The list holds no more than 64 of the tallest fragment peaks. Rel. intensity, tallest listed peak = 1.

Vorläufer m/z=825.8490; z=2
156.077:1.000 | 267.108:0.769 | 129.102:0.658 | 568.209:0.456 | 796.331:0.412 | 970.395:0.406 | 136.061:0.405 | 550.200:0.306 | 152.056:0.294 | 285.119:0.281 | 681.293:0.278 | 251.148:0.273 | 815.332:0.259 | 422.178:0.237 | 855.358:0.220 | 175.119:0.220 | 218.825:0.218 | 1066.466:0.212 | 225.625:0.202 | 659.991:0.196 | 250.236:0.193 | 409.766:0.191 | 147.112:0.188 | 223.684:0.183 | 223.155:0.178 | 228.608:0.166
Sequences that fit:
#1 NDGGSHISSPNYHEH	99%
Chemical formula: C68H95N23O26 | Monoisotopic mass: 1649.6819 Da | Precursor mass error: +1.0 ppm | Share of listed intensity explained: 57% | Cleavages seen: 6 of 14 | Protein: Cell surface glycoprotein 1 (IFM60648_09231, A0ABQ1AZG0) | Residues: 480-494 | Measured neutral mass: 1649.683 Da | Peptide ends: one end was not made by the enzyme | Order taken from the database: N1-H6, P10-Y12
Explained peaks: 156.077 y1, 285.119 y2, 422.178 y3, 796.331 y6, 970.395 y8, 568.209 b6, 681.293 b7, 855.358 b9, 267.108 y2-H2O, 550.200 b6-H2O, 223.155 int. HI-CO, 251.148 int. HI

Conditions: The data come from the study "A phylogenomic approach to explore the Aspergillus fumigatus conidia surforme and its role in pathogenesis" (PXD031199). Conditions of this sample: material: conidial surface peptides (trypsin shaving); medium: potato dextrose agar. Proteolysis was carried out with trypsin. Mass spectrometer used: Q Exactive HF.